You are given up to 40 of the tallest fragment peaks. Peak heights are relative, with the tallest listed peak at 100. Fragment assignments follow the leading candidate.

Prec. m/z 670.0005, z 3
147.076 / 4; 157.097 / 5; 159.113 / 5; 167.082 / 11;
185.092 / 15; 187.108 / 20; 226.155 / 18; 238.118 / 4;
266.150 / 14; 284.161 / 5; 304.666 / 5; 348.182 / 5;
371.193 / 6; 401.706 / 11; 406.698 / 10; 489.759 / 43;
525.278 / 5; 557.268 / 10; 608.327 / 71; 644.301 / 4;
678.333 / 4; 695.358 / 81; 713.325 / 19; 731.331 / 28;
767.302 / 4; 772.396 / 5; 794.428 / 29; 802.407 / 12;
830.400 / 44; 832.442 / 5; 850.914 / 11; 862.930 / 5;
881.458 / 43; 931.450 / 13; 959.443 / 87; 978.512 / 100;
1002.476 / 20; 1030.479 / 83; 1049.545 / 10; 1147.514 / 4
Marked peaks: 147.08 [y1] | 608.33 [y5] | 304.67 [y5^2] | 695.36 [y6] | 348.18 [y6^2] | 794.43 [y7] | 881.46 [y8] | 978.51 [y9] | 489.76 [y9^2] | 1049.55 [y10] | 525.28 [y10^2] | 557.27 [b5] | 644.30 [b6] | 731.33 [b7] | 830.40 [b8] | 959.44 [b9] | 1030.48 [b10] | 862.93 [b17^2] | 678.33 [y6-NH3] | 713.33 [b7-H2O] | 406.70 [b8-H2O^2] | 802.41 [a8] | 931.45 [a9] | 157.10 [int PS-CO] | 159.11 [int VS-CO] | 167.08 [int PS-H2O] | 185.09 [int PS] | 187.11 [int VS] | 266.15 [int PSV-H2O] | 284.16 [int PSV] | 371.19 [int PSVS]
Candidate: DGREVSSVEAPSVSPARHQ
How sure: 0.99
Alternatives: none
Modified residues: none
Chemical formula: C82H134N28O31
Monoisotopic mass: 2006.9770 Da
Intensity explained: 91%
Bonds covered: 12 of 18
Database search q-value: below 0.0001
Protein: Low-density lipoprotein receptor-related protein 12 (Lrp12, Q8BUJ9)
Taxon: Mus musculus
Measured neutral mass: 2006.980 Da

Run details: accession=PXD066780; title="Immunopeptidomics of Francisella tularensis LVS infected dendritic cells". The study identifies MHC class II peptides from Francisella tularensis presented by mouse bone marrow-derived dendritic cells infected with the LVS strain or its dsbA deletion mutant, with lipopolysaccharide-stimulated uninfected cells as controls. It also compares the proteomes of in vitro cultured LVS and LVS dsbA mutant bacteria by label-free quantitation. Was there a digestion step? No, the peptides were measured without protease treatment. For these measurements the instrument was Q Exactive.